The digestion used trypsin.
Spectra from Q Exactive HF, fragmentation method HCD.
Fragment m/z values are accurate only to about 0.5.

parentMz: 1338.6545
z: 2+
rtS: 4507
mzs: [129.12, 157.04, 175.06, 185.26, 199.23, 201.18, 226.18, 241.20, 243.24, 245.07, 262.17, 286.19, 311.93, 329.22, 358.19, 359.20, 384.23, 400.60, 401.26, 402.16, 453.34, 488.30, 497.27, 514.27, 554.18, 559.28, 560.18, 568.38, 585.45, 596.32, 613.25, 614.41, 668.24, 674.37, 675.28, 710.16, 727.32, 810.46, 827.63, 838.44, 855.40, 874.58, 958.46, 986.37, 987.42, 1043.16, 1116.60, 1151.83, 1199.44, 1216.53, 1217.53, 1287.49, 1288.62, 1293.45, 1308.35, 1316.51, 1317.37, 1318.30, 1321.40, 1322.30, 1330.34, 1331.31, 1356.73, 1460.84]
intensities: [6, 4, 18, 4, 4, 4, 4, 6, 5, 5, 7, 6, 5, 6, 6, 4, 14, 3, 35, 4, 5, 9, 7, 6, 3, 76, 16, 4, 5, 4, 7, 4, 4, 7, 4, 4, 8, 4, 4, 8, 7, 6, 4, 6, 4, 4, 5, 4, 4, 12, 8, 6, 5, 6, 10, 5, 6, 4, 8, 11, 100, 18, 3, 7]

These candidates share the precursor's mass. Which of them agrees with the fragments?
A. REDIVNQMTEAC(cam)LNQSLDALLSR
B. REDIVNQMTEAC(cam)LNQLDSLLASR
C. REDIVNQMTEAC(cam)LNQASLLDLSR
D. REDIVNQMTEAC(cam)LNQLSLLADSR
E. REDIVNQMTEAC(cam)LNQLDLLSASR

Best fit: A
The number of matched b and y ions is 18 for A, 16 for B, 15 for C, 16 for D and 15 for E.

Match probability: 0.99
What each peak is:
a1+: 129.12
y1-H2O+: 157.04
y1+: 175.06
y2-NH3+: 245.07
y2+: 262.17
b2+: 286.19
y3-NH3+: 358.19
b3-NH3+: 384.23
b3+: 401.26
b3+ iso1: 402.16
y4+: 488.30
b4-NH3+: 497.27
b4+: 514.27
y5+: 559.28
y5+ iso1: 560.18
a5+: 585.45
b5-NH3+: 596.32
b5+: 613.25
b5+ iso1: 614.41
y6+: 674.37
b6+: 727.32
b7-NH3+: 838.44
b7+: 855.40
y8+: 874.58
a8+: 958.46
b8+: 986.37
b8+ iso1: 987.42
y10+: 1116.60
b10-NH3+: 1199.44
b10+: 1216.53
b10+ iso1: 1217.53
b11+: 1287.49
b11+ iso1: 1288.62
y13+: 1460.84